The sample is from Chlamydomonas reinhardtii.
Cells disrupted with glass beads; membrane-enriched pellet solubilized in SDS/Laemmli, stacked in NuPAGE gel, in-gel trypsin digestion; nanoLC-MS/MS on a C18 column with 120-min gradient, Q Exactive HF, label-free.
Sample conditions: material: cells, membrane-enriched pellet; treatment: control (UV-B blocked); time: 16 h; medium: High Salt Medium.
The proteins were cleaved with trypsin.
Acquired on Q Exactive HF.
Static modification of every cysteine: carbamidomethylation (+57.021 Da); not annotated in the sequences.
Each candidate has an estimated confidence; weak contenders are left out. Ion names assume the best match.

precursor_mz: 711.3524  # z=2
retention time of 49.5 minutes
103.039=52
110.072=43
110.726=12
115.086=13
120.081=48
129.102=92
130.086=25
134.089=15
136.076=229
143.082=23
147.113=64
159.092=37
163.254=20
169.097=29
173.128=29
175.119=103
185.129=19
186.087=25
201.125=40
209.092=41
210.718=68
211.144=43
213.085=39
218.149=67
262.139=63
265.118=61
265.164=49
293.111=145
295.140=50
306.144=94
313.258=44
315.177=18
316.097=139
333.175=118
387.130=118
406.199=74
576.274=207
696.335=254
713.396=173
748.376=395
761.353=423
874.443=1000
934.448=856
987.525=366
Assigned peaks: a2 = 115.09; y1-18 = 129.10; y1-17 = 130.09; imm(Y) = 136.08; b2 = 143.08; y1 = 147.11; imm(W) = 159.09; int. NA = 186.09; y2-17 = 201.13; y2 = 218.15; int. YE-28 = 265.12; int. YE = 293.11; b3 = 306.14; y3 = 333.18; int. YEL = 406.20; y5 = 576.27; y7 = 761.35; y8 = 874.44; y9 = 987.53
Top hit: AAYELINAGWDAK
Reliability: fairly high, 90%
Elemental formula: C65H96N16O20
Theoretical neutral mass: 1420.6987 Da
Precursor error: -5.9 ppm
Matched intensity: 53%
Bonds covered: 9 of 12
Measured neutral mass: 1420.690 Da
Residues the ladder does not order: N7-A8, G9-W10